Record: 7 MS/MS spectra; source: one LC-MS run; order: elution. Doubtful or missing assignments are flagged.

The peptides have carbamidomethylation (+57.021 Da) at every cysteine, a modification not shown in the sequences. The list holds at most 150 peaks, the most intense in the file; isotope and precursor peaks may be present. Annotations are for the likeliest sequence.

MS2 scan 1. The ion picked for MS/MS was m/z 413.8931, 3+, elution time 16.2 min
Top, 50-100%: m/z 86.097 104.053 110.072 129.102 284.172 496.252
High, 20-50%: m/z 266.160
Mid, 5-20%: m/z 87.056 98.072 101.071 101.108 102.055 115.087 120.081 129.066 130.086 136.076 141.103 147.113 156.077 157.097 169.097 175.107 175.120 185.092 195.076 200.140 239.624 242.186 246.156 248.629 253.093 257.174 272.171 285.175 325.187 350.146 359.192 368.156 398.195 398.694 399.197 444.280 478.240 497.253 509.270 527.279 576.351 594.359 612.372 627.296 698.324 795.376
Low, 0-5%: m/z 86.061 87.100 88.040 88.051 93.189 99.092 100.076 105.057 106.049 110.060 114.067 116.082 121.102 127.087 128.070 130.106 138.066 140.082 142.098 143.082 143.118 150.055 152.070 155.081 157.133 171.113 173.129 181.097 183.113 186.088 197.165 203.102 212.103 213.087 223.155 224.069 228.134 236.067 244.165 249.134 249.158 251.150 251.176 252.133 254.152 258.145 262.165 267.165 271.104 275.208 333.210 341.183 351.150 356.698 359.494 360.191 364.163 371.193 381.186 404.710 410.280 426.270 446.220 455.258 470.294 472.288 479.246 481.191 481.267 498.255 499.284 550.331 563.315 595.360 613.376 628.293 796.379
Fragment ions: y1 +K (147.113), y2 +H (284.172), y4 +PD (496.252), y4++ (248.629), y5 +M (627.296), y6 +A (698.324), y7 +P (795.376), y7++ (398.195), b2 +IK (242.186), b4 +TT (444.280), b6 +PA (612.372), y1-H2O (129.102), y1-NH3 (130.086), y2-H2O (266.160), y3-H2O (381.186), y4-H2O (478.240), y4-H2O++ (239.624), b4-H2O (426.270), b5-H2O++ (262.165), b6-H2O (594.359), internal-PA-CO (141.103), internal-PA (169.097), internal-TT-CO (175.107), internal-PD-CO (185.092), internal-TT (203.102), internal-PD (213.087), internal-DH (253.093), internal-PDH (350.146), internal-TTPA (371.193), Imm-L/I (86.097), Imm-D (88.040), Imm-K (101.108), Imm-M (104.053), Imm-H (110.072), Imm-L/I isotope (87.100), Imm-M isotope (105.057), y1-H2O isotope (130.106), y2-H2O isotope (267.165), y2 isotope (285.175), internal-PDH isotope (351.150), y7++ isotope (398.694), y4-H2O isotope (479.246), y4 isotope (497.253), y4 2nd isotope (498.255), b6-H2O isotope (595.360), b6 isotope (613.376), y5 isotope (628.293), y7 isotope (796.379)
Best hit: IKTTPAMPDHK selected as M+1
Conf.: confident
Elemental formula: C54H91N15O16S | Monoisotopic mass: 1237.6489 Da | Cleavages seen: 7 of 10 | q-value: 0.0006 | Source protein: Acetate kinase (ackA, B0M9X0) | Protein positions: 52-62

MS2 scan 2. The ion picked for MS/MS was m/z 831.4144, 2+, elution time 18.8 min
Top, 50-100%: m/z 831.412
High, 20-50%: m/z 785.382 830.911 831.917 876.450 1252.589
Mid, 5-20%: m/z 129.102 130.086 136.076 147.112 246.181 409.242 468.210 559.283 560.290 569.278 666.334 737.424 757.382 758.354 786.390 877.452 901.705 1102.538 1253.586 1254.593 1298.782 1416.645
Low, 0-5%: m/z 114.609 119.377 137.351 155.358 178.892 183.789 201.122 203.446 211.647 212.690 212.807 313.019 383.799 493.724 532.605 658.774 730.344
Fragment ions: y1 +K (147.112), y2 +V (246.181), y3 +Y (409.242), y8 (876.450), y10 +PE (1102.538), b2 +VT (201.122), b5 +SRD (559.283), b7 +PE (785.382), b11++ (569.278), b12 +D (1252.589), y1-H2O (129.102), y1-NH3 (130.086), a7 (757.382), p++ (830.911), internal-PPSAD (468.210), Imm-Y (136.076), b5 isotope (560.290), b7 isotope (786.390), p++ isotope (831.412), p++ 2nd isotope (831.917), y8 isotope (877.452), b12 isotope (1253.586), b12 2nd isotope (1254.593)
Best hit: VTSRDPEPPSADYVK selected as M+1
Conf.: confident
Elemental formula: C72H113N19O26 | Monoisotopic mass: 1659.8104 Da | Cleavages seen: 7 of 14 | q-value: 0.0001 | Source protein: Oxidoreductase, NAD-binding domain protein (ANACAC_02141, B0MFP2) | Protein positions: 151-165

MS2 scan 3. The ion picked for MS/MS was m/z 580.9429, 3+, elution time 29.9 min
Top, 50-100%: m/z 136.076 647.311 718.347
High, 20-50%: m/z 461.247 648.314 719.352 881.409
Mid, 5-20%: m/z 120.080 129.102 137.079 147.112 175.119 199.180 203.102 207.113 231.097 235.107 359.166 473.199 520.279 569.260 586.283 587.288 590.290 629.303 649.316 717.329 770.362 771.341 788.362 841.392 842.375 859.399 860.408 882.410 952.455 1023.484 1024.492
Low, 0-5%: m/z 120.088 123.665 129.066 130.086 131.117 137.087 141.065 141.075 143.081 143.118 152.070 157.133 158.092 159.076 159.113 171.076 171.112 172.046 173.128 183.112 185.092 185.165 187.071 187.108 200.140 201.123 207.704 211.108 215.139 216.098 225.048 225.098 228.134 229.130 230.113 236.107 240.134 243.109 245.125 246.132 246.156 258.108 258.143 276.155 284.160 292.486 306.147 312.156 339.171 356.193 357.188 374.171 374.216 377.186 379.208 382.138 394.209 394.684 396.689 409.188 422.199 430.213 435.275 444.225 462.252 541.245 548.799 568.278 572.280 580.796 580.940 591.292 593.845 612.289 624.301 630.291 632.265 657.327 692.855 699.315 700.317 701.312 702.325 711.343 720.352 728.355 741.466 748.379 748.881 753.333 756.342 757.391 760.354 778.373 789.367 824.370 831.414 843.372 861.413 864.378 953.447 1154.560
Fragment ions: y1 +R (175.119), y2 +A (246.156), y3 +Q (374.216), y4 +S (461.247), y5 +E (590.290), y6 +G (647.311), y7 +A (718.347), y8 +Y (881.409), y9 +A (952.455), y10 +A (1023.484), b2 +TE (231.097), b4 +QN (473.199), b5 +L (586.283), b6 +M (717.329), b7 +A (788.362), b8 +A (859.399), y1-NH3 (158.092), y2-NH3 (229.130), y3-NH3 (357.188), y4-NH3 (444.225), y5-H2O (572.280), y6-H2O (629.303), y8-NH3 (864.378), b5-H2O (568.278), b5-NH3 (569.260), b6-H2O (699.315), b7-NH3 (771.341), b8-H2O (841.392), b8-NH3 (842.375), a2 (203.102), internal-AG (129.066), internal-AA (143.081), internal-GE-CO (159.076), internal-GE (187.071), internal-NL-CO (200.140), internal-AY-CO (207.113), internal-SQ (216.098), internal-NL (228.134), internal-EQ-CO (230.113), internal-AY (235.107), internal-QN (243.109), internal-EQ (258.108), internal-AAY (306.147), internal-QNL (356.193), internal-NLMA (430.213), Imm-Y (136.076), Imm-Y isotope (137.079), internal-AY isotope (236.107), y4 isotope (462.252), b5 isotope (587.288), y5 isotope (591.292), y6 isotope (648.314), y6 2nd isotope (649.316), b6-H2O isotope (700.317), y7 isotope (719.352), y7 2nd isotope (720.352), b7 isotope (789.367), b8-NH3 isotope (843.372), b8 isotope (860.408), b8 2nd isotope (861.413), y8 isotope (882.410), y10 isotope (1024.492)
Best hit: TEQNLMAAYAGESQAR selected as M+1
Conf.: confident
Elemental formula: C71H114N22O27S | Monoisotopic mass: 1738.7944 Da | Cleavages seen: 13 of 15 | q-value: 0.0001 | Source protein: Rubrerythrin (ANACAC_02855, B0MH93) | Protein positions: 9-24

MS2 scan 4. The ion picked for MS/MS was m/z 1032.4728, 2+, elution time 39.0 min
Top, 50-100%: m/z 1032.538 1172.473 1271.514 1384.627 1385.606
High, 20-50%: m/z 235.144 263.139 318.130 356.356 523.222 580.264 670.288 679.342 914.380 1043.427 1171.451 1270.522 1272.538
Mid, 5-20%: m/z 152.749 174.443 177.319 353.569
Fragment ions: y4 (523.222), y5 +F (670.288), y9 (1171.451), y10 +V (1270.522), b2 +VY (263.139), b5 +TTD (580.264), b6 +V (679.342), a2 (235.144), internal-TTD (318.130)
Best hit: VYTTDVIVEEQDFCESK selected as M+2
Conf.: fairly confident
Elemental formula: C89H136N20O34S | Monoisotopic mass: 2060.9249 Da | Cleavages seen: 7 of 16 | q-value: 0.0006 | Source protein: Single-stranded DNA-binding protein (ANACAC_02159, B0MFR0) | Protein positions: 90-106

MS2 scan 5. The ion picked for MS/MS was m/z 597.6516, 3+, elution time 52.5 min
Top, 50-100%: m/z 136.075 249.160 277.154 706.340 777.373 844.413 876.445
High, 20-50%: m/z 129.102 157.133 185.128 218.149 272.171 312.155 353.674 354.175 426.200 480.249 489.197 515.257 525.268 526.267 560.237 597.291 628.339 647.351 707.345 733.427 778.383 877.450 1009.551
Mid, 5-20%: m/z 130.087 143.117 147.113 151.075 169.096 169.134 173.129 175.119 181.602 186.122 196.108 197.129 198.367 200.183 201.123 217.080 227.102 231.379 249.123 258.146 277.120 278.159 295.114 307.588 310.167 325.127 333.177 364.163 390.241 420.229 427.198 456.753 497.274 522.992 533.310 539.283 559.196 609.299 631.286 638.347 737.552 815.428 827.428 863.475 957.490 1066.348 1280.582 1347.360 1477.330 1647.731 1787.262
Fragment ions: y1 +K (147.113), y2 +A (218.149), y3 +D (333.177), y4 +F (480.249), y6 +PE (706.340), y6++ (353.674), y7 +A (777.373), y8 +V (876.445), b2 +LY (277.154), b3 +L (390.241), b7 (815.428), y1-H2O (129.102), y1-NH3 (130.087), y2-NH3 (201.123), a2 (249.160), internal-PVD (312.155), internal-PVDN (426.200), internal-PEFD (489.197), internal-PVDNV (525.268), internal-PEFDA (560.237), Imm-Y (136.075), b2 isotope (278.159), y6++ isotope (354.175), internal-PVDNV isotope (526.267), y6 isotope (707.345), y7 isotope (778.383), y8 isotope (877.450)
Best hit: LYLPVDNVVAPEFDAK selected as M+1
Conf.: confident
Elemental formula: C84H128N18O25 | Monoisotopic mass: 1788.9298 Da | Cleavages seen: 10 of 15 | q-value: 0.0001 | Source protein: Phosphoglycerate kinase (pgk, E6MEK8) | Protein positions: 262-277

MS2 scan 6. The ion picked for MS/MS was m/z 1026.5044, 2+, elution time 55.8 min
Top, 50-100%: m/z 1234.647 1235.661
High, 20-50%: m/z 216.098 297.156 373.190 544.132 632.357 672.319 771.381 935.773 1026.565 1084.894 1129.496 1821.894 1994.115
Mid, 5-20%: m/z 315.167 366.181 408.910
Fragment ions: y6 (632.357), y11 (1234.647), b2 +NT (216.098), b3 +V (315.167), b3-H2O (297.156), internal-PFQ (373.190)
Best hit: NTVENCVPFQMVSVIEGK selected as M+1
Conf.: tentative

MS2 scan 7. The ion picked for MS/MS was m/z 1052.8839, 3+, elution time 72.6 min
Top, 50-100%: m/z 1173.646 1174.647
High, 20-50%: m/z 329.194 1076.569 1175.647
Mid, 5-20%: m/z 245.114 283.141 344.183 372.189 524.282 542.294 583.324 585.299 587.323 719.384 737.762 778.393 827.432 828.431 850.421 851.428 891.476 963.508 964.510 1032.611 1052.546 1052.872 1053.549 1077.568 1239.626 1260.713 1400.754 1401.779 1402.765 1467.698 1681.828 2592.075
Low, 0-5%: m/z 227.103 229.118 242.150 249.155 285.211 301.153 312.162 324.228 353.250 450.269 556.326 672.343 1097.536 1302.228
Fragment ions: y3 +PGR (329.194), y5 +NI (556.326), y6 +Y (719.384), y7 +M (850.421), y8 +I (963.508), y10 +PI (1173.646), y10++ (587.323), y12 +NI (1400.754), b3 +ATQ (301.153), b4 +A (372.189), b6 +GL (542.294), y3-NH3 (312.162), b3-H2O (283.141), b6-H2O (524.282), internal-VE (229.118), internal-AGL (242.150), internal-IPI (324.228), y7 isotope (851.428), y8 isotope (964.510), y10 isotope (1174.647), y10 2nd isotope (1175.647)
Best hit: ATQAGLVEYYTSIGNSVNIPIIMYNIPGR selected as M+2
Conf.: fairly confident
Elemental formula: C142H224N36O43S | Monoisotopic mass: 3153.6169 Da | Cleavages seen: 10 of 28 | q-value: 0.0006 | Source protein: 4-hydroxy-tetrahydrodipicolinate synthase (dapA, B0M935) | Protein positions: 114-142

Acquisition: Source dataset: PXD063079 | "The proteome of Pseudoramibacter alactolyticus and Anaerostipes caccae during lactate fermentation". Species listed for the study: Anaerostipes caccae and Pseudoramibacter alactolyticus. Recorded for this sample: material: cells; time: mid-exponential phase. Digestion was done with trypsin. For these measurements the instrument was Q Exactive and fragmentation was done by HCD.